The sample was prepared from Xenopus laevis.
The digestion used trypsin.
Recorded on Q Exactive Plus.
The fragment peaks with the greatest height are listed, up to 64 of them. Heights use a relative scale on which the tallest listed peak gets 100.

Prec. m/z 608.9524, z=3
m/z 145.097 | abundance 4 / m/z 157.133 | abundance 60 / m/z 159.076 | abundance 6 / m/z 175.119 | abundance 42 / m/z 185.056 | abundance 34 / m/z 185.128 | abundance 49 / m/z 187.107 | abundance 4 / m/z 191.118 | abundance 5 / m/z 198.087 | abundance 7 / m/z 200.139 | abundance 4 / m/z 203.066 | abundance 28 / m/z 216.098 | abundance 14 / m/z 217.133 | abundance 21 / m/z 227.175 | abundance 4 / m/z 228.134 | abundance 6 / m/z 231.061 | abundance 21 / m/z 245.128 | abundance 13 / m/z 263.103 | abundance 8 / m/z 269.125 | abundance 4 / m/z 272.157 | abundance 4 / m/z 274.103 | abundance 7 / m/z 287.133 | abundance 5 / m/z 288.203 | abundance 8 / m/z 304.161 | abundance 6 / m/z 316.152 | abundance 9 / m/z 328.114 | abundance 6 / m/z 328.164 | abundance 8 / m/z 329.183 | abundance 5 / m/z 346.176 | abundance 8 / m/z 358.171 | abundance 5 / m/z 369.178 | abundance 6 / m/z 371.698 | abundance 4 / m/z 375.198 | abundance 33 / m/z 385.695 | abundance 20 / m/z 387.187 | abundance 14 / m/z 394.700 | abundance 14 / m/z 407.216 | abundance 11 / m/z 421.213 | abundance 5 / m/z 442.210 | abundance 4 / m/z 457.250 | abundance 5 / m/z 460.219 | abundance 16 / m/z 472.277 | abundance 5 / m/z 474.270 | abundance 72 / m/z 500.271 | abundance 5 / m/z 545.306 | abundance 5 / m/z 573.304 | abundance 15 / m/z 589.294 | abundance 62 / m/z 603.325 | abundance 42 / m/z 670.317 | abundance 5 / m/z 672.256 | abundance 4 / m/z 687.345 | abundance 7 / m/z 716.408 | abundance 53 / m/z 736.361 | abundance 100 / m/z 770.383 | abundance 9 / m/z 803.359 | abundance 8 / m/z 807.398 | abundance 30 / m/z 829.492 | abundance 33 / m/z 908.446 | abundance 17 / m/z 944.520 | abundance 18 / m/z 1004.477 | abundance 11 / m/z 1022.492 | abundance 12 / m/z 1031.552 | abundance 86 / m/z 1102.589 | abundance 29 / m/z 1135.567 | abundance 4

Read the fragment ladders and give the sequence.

The precursor at m/z 608.9524 with charge 3+ has a neutral mass of 1823.835 Da.

Take water plus a proton (19.018) as the start and read the y series from the C-terminus:
y1 175.119: +156.101 = R
y2 304.161: +129.042 = E
y3 375.198: +71.037 = A
y4 474.270: +99.072 = V
y5 589.294: +115.024 = D
y6 736.361: +147.067 = F
y7 807.398: +71.037 = A
y8 908.446: +101.048 = T
y9 1022.492: +114.046 = N
y10 1135.567: +113.075 = L/I
Gap from the last y ion to MH+: 689.28 = residues not identified by this step

The b series is read from the N-terminus and starts from a proton (1.007):
b2 231.061: +230.054 = a gap consistent with D + D
b3 328.114: +97.053 = P
b(n) 803.359: +475.245 = residues not identified by this step

From b 328.114, y 1135.567 and the neutral mass: 362.17 = residues not identified by this step

Sequence with mass gaps: [gap 230.054]P[gap 362.17]LNTAFDVAER. L = Leu or Ile.

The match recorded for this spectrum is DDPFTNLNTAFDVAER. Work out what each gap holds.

Gap 230.054 -> DD (230.054)
Gap 362.17 -> FTN (362.159)
The whole peptide comes to 1823.833 Da, against 1823.835 measured.

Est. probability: 99%
Peak labels: 175.12 is y1, 304.16 is y2, 375.20 is y3, 474.27 is y4, 589.29 is y5, 736.36 is y6, 807.40 is y7, 908.45 is y8, 1022.49 is y9, 1135.57 is y10, 231.06 is b2, 328.11 is b3, 803.36 is b7, 287.13 is y2-NH3, 358.17 is y3-NH3, 1004.48 is y9-H2O, 672.26 is b6-H2O, 203.07 is a2, 328.16 is int PFT-H2O, 329.18 is int TNL, 346.18 is int PFT, 460.22 is int PFTN, 573.30 is int PFTNL, 687.35 is int PFTNLN
Likely also present: LASDLLEWIR (2+, m/z 608.34): 185.13 is b2, 288.20 is y2, 387.19 is b4, 500.27 is b5, 603.33 is y4, 716.41 is y5, 829.49 is y6, 944.52 is y7, 1031.55 is y8, 1102.59 is y9